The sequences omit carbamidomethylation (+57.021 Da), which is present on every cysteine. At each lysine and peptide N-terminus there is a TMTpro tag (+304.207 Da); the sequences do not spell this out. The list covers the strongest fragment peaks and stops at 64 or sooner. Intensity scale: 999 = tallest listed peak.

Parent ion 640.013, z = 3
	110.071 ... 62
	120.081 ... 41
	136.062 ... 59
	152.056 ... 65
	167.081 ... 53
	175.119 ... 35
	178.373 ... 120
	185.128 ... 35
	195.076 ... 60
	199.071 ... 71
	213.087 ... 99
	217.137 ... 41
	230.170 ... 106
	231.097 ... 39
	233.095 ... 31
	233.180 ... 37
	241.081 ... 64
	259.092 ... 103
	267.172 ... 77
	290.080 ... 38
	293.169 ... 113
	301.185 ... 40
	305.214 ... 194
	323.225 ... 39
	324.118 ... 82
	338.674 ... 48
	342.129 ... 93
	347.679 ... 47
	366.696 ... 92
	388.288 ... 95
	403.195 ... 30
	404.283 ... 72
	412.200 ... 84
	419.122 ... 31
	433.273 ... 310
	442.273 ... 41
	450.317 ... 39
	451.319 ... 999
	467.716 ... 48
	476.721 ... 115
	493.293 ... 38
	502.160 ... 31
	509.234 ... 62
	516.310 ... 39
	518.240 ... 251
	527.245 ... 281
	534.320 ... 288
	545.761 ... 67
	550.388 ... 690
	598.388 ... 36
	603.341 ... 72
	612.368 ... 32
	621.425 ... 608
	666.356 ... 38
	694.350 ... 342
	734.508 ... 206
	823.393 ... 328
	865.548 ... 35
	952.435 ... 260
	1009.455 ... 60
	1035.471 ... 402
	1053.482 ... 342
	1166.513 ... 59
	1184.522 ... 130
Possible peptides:
  QTCEETMLAVK (99%)
Mods: only the fixed ones
Molecular formula: C69[13C]14H142N16[15N]4O26S2
Monoisotopic mass: 1917.0197 Da
Protein: Carboxypeptidase B (Cpb1, B2RS76)
Protein positions: 394-404
Precursor neutral mass: 1917.017 Da
Residues the ladder does not order: none
What each peak is:
451.319 → y1
550.388 → y2
621.425 → y3
734.508 → y4
865.548 → y5
433.273 → b1
534.320 → b2
694.350 → b3
823.393 → b4
952.435 → b5
1053.482 → b6
1184.522 → b7
516.310 → b2-H2O
1035.471 → b6-H2O
1166.513 → b7-H2O
666.356 → a3
185.128 → internal-LA
213.087 → internal-ET-H2O
231.097 → internal-ET
233.095 → internal-TM
241.081 → internal-EE-H2O
259.092 → internal-EE
290.080 → internal-CE
419.122 → internal-CEE
305.214 → whole tag

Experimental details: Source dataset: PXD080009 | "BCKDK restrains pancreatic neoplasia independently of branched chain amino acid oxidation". Sampled organism(s): Mus musculus. Conditions of this sample: material: pancreas tissue; extract: phosphopeptide enrichment (Fe-NTA). The sample was digested using trypsin. MS/MS on Orbitrap Fusion Lumos, fragmentation by HCD.